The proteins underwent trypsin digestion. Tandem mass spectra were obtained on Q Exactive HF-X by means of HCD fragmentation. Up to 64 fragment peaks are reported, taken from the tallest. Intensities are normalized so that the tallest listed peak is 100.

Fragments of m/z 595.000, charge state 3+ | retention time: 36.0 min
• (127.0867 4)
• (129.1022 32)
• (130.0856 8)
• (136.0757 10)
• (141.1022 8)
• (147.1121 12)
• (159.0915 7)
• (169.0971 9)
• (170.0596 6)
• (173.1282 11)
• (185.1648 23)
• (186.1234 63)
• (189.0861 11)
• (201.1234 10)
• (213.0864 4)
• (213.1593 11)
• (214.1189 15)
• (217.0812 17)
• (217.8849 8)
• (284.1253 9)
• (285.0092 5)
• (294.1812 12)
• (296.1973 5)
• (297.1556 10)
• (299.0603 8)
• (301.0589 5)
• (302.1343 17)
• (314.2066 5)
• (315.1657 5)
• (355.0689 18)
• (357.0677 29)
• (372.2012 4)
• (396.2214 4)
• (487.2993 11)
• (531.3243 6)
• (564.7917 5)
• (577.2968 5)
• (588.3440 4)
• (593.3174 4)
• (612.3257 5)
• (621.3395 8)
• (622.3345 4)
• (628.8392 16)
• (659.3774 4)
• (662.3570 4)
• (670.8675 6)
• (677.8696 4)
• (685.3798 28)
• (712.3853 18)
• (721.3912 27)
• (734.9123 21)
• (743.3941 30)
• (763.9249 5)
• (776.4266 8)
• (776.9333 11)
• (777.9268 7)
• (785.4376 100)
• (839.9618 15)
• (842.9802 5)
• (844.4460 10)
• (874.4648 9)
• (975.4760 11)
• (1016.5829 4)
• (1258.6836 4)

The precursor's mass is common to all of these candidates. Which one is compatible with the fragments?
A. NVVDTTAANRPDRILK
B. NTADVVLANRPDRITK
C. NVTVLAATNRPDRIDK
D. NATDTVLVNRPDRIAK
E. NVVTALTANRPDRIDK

Candidate C, NVTVLAATNRPDRIDK. Counting the matched b and y ions gives 3 for A, 1 for B, 11 for C, 1 for D and 8 for E.

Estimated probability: 0.99
Annotation: y14²⁺ at 785.4376 | a2 at 186.1234 | y1-H2O at 129.1022 | y6 at 743.3941 | y12²⁺ at 685.3798 | y13²⁺ at 734.9123 | y11²⁺ at 628.8392 | b2 at 214.1189 | y1 at 147.1121 | internal VT-CO at 173.1282 | y14-NH3²⁺ at 776.9333 | b3-H2O at 297.1556 | internal VT at 201.1234 | y14-H2O²⁺ at 776.4266 | y1-NH3 at 130.0856 | y4 at 531.3243 | b3 at 315.1657 | y6²⁺ at 372.2012 | b4-H2O at 396.2214 | internal PD at 213.0864 | y10²⁺ at 593.3174
Apparently also in the isolation window: VLTVINQTQKENLRK, charge 3, m/z 595.35; its peaks: b2 at 213.1593 | b3 at 314.2066 | y5 at 659.3774 | y8 at 1016.5829 | y10 at 1258.6836